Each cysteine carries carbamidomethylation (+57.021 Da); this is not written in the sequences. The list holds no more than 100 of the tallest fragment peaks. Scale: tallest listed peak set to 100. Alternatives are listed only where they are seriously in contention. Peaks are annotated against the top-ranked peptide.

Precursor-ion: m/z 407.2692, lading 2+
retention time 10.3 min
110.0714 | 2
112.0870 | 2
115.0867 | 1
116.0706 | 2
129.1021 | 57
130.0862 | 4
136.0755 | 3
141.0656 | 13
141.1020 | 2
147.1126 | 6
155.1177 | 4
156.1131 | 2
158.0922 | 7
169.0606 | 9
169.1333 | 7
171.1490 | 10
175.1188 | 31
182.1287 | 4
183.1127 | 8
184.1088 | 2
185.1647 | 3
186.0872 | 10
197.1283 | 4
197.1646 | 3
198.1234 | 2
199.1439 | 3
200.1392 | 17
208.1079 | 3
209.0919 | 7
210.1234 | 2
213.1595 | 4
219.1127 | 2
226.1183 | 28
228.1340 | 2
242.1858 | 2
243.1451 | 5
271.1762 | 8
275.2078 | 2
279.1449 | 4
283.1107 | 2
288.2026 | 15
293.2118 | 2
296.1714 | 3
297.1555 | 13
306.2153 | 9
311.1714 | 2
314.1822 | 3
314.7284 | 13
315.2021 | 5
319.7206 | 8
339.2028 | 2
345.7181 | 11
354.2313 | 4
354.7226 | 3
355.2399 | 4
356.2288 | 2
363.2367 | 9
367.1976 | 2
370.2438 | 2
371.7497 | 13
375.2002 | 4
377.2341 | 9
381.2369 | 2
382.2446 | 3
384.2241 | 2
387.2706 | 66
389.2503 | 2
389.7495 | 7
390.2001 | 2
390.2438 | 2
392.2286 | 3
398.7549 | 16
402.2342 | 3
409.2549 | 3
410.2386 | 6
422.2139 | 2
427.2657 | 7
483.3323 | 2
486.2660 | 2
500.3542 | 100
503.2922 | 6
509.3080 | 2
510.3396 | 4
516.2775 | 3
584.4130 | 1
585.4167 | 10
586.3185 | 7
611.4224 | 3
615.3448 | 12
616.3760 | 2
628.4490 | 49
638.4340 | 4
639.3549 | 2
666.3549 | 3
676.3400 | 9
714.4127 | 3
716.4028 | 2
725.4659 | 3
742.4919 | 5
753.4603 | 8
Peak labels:
y1 +R	175.12
y2 +I	288.20
y3 +V	387.27
y4 +L	500.35
y5 +K	628.45
y5^2+	314.73
y6 +N	742.49
y6^2+	371.75
b2 +AN	186.09
b3 +K	314.18
b4 +L	427.27
y2-17	271.18
y3-17	370.24
y4-17	483.33
y5-17	611.42
y5-17^2+	306.22
y6-17	725.47
y6-17^2+	363.24
b2-17	169.06
b3-18	296.17
b3-17	297.16
b4-18	409.25
b4-17	410.24
b5-17	509.31
a2	158.09
precursor-17^2+	398.75
internal-LV-28	185.16
internal-LV	213.16
internal-KL	242.19
internal-NK	243.15
internal-NKL	356.23
imm R-17	112.09
Ranked matches:
#1 ANKLVIR - 0.95
PTMs: none; Calculated monoisotopic mass: 812.5232 Da; Matched intensity: 54%; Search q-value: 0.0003; Observed mass: 812.524 Da; Order not fixed by the main ion series: none

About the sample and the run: The sample under study is from Homo sapiens. The sample: material: right atrium biopsy; clinical group: mitral valve regurgitation; fraction: 10. The proteins were cleaved with trypsin. Precursors were fragmented using HCD; instrument: Q Exactive.